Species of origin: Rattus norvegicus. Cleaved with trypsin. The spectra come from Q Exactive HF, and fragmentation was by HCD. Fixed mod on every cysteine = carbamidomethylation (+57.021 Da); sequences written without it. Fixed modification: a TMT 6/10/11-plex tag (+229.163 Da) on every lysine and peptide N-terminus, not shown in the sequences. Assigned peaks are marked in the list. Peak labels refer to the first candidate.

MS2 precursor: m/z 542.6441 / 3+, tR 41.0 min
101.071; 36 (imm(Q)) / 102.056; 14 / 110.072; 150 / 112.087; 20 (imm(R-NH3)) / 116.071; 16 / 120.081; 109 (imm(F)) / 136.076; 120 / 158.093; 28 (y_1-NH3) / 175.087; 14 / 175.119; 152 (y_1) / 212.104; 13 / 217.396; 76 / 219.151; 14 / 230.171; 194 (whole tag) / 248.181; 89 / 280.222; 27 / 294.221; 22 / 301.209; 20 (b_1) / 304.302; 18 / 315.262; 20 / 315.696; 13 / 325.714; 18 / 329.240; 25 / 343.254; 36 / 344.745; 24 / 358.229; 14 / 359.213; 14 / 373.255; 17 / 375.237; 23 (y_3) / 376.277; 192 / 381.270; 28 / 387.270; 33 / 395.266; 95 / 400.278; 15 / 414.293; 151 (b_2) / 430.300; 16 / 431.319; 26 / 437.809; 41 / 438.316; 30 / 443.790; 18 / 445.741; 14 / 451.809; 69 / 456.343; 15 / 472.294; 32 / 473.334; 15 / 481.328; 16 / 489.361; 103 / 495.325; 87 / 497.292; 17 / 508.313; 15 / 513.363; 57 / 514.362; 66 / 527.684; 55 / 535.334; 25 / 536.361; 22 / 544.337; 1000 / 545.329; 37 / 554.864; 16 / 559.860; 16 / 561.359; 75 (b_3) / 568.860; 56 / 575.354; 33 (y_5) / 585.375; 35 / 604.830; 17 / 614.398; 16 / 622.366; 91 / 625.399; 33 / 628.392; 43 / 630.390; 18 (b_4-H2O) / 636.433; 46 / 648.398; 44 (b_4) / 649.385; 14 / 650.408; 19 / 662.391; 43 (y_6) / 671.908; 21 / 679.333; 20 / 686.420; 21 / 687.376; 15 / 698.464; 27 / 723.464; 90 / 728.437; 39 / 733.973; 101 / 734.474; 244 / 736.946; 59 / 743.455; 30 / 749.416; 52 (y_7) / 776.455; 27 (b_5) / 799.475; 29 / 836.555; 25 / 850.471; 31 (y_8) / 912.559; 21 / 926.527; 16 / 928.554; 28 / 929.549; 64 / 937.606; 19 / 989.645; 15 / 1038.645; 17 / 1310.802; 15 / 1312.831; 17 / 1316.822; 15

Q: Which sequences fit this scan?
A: ALFSQTSSTVSLR
Confidence: 99%

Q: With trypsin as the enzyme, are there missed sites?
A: No.

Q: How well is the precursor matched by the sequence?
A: Computed m/z 542.6402, giving +7.2 ppm error.